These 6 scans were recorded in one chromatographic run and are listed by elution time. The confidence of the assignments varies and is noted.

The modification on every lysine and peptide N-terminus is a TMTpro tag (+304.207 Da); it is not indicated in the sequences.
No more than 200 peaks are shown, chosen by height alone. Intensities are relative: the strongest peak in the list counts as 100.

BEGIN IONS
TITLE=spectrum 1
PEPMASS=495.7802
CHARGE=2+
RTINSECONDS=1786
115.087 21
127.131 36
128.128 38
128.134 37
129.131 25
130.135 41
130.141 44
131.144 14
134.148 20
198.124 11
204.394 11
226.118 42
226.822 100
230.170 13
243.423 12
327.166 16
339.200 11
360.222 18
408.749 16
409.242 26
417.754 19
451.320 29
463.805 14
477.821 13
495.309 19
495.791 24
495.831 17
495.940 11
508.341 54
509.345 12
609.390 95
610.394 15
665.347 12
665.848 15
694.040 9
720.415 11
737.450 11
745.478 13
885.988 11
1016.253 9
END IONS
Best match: unidentified

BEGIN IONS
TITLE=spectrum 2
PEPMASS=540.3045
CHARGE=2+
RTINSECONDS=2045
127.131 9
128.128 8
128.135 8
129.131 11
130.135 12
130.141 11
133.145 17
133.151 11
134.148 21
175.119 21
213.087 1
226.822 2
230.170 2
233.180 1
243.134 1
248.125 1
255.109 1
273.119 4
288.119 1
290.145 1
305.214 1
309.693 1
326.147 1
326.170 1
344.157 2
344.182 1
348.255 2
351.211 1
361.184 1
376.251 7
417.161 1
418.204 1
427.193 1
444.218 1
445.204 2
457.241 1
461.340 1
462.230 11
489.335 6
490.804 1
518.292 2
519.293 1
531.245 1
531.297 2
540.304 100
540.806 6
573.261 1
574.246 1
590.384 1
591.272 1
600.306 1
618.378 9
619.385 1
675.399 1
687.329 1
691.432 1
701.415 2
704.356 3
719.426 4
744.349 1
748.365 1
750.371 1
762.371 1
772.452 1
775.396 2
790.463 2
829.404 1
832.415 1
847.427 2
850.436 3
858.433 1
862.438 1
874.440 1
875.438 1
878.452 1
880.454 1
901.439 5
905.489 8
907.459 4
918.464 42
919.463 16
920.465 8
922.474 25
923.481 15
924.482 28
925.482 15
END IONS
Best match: AIETADR [highly likely]
Backbone bonds with an ion: 6 of 6 | From protein: Peptidase, M16 family (Bd1078, Q6MNZ4) | Protein positions: 396-402 | Species: Bdellovibrio bacteriovorus
Peak labels: tag reporter at 127.131 | tag reporter at 128.128 | tag reporter at 128.135 | tag reporter at 129.131 | tag reporter at 130.135 | tag reporter at 130.141 | tag reporter at 133.145 | tag reporter at 133.151 | tag reporter at 134.148 | y1 at 175.119 | internal IE at 243.134 | y2-NH3 at 273.119 | internal TAD at 288.119 | y2 at 290.145 | tag ion at 305.214 | internal IET-H2O at 326.170 | y3-NH3 at 344.157 | internal IET at 344.182 | a1 at 348.255 | y3 at 361.184 | b1 at 376.251 | internal ETAD at 417.161 | y4-H2O at 444.218 | y4-NH3 at 445.204 | a2 at 461.340 | y4 at 462.230 | b2 at 489.335 | prec-H2O^2 at 531.297 | prec^2 at 540.304 | prec^2+i at 540.806 | y5-H2O at 573.261 | y5-NH3 at 574.246 | a3 at 590.384 | y5 at 591.272 | b3 at 618.378 | b3+i at 619.385 | y6-NH3 at 687.329 | a4 at 691.432 | b4-H2O at 701.415 | y6 at 704.356 | b4 at 719.426 | b5-H2O at 772.452 | b5 at 790.463 | b6 at 905.489

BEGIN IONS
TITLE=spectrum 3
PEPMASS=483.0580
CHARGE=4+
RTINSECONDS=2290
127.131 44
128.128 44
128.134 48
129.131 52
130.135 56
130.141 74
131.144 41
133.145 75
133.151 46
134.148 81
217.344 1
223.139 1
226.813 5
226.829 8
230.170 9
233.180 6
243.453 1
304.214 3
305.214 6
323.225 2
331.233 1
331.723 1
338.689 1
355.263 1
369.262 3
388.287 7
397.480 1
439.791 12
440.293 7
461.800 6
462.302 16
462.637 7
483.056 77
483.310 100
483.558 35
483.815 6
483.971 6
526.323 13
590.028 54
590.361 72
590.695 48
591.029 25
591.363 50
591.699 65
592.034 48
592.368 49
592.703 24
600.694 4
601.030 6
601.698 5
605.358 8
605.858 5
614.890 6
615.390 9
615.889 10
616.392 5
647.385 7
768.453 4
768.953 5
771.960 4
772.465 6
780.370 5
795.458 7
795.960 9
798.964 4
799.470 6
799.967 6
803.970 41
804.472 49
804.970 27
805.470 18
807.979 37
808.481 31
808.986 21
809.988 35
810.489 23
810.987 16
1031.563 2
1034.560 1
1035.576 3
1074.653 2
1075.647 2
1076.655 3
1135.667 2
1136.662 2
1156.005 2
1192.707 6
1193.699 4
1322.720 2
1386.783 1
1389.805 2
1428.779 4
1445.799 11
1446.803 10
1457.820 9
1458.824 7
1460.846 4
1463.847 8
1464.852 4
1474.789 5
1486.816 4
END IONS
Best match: KGGAEASIKR [more likely than not]
Peak labels: tag reporter at 127.131 | tag reporter at 128.128 | tag reporter at 128.134 | tag reporter at 129.131 | tag reporter at 130.135 | tag reporter at 130.141 | tag reporter at 131.144 | tag reporter at 133.145 | tag reporter at 133.151 | tag reporter at 134.148 | y2^2 at 304.214 | tag ion at 305.214 | b1^2 at 369.262 | y5^2 at 439.791 | y5^2+i at 440.293 | b4^2 at 461.800 | prec^4 at 483.056 | prec^4+i at 483.310 | prec^4+2i at 483.558 | b5^2 at 526.323 | b7^2 at 605.358 | b7^2+i at 605.858 | y8 at 1135.667 | y8+i at 1136.662 | y9 at 1192.707

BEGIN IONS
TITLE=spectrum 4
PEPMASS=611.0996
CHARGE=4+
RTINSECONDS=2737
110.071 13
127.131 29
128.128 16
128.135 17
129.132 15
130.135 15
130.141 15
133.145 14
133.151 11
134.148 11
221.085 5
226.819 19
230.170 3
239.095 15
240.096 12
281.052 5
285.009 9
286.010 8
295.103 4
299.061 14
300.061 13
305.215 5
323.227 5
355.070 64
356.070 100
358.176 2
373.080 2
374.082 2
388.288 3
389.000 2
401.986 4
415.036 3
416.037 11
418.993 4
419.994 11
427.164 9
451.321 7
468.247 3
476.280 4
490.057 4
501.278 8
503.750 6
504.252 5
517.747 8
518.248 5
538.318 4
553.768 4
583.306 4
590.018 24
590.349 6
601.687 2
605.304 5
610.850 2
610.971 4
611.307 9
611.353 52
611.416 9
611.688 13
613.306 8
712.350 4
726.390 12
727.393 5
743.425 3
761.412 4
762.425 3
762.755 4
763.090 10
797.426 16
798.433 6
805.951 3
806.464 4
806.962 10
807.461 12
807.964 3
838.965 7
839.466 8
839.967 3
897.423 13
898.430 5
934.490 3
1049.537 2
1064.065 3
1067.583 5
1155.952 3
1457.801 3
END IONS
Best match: unknown

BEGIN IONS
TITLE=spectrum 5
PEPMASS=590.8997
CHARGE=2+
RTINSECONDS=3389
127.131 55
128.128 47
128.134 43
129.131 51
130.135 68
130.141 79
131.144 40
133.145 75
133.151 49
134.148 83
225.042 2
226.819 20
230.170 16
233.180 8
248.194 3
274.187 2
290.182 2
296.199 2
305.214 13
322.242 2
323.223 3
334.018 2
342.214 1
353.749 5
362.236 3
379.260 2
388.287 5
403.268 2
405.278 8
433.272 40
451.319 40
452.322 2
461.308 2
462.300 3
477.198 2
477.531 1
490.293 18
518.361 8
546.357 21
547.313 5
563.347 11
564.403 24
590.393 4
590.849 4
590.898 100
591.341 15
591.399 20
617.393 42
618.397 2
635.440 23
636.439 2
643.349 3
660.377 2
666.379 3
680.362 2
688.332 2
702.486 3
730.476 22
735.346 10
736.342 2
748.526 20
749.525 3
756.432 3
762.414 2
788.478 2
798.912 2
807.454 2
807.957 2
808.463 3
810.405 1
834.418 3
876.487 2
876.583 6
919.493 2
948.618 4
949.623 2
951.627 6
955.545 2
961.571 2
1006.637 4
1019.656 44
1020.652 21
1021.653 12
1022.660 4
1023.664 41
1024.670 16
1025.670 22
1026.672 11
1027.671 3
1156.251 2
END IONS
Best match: no peptide assigned

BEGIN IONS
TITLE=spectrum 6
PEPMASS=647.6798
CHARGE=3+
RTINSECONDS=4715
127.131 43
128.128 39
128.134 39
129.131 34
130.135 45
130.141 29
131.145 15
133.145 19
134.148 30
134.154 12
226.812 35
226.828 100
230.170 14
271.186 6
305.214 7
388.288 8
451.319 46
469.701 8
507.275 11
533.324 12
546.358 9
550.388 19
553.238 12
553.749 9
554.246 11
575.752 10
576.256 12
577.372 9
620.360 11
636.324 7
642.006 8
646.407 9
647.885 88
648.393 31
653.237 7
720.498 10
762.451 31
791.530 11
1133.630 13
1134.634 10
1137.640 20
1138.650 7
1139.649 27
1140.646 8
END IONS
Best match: unknown

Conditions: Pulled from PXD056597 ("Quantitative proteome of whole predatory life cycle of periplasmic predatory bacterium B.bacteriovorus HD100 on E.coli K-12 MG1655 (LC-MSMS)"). In terms of species, the sample is from Bdellovibrio bacteriovorus HD100. Sample details: strain: HD100 and K-12 MG1655; material: cell pellet; genotype: wild type; medium: Ca/HEPES buffer. Protease: trypsin. The data come from Orbitrap Fusion Lumos.